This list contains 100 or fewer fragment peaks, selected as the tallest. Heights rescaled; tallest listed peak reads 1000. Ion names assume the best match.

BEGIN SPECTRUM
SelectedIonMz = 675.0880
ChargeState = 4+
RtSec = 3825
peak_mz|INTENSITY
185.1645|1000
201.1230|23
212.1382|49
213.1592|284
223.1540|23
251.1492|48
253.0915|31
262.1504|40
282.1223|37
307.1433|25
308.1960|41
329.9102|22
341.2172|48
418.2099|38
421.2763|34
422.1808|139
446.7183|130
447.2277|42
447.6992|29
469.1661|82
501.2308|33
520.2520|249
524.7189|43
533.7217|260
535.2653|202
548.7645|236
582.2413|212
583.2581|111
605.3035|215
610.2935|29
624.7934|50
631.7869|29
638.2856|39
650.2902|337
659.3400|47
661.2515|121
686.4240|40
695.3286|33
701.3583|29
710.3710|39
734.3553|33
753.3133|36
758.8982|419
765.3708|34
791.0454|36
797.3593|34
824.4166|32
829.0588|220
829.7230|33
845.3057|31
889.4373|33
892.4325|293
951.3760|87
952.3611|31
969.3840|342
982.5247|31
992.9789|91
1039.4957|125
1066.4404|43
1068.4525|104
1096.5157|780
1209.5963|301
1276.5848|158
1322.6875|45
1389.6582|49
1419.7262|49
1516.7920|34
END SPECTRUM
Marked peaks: 185.1645 = a2, 213.1592 = b2, 223.1540 = int(IH-CO), 251.1492 = int(IH), 253.0915 = int(HD), 262.1504 = y2, 308.1960 = int(PPL), 422.1808 = y3, 446.7183 = y6^2, 469.1661 = int(HDSE), 520.2520 = y7^2, 535.2653 = y4, 548.7645 = y8^2, 605.3035 = y9^2, 650.2902 = y5, 710.3710 = y11^2, 758.8982 = y12^2, 829.0588 = y21^3, 892.4325 = y6, 992.9789 = y16^2, 1039.4957 = y7, 1096.5157 = y8, 1209.5963 = y9, 1322.6875 = y10, 1419.7262 = y11, 1516.7920 = y12
Peptide matches:
#1 LVGDTNIHDSEPPLLGFK[GG]DLC[Carbamidomethyl]SR: very strong
Formula: C116H185N33O39S; Error: +0.0 ppm; Matched intensity: 68%; Cleavages seen: 13 of 22; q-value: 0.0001; Species: Mus musculus; Neutral mass: 2696.323 Da; Stretches of unproven order: L1-V2, G3-I7, H8-E11, S22-R23

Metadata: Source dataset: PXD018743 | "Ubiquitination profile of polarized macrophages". The material is from Mus musculus. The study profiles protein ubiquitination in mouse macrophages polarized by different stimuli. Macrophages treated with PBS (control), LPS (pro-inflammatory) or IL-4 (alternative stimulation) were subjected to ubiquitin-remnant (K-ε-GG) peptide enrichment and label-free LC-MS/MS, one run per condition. Sample details: material: macrophages; treatment: lipopolysaccharide; extract: K-ε-GG ubiquitin remnant peptide enrichment. The protease used was trypsin. How were the spectra acquired? On Q Exactive, using HCD.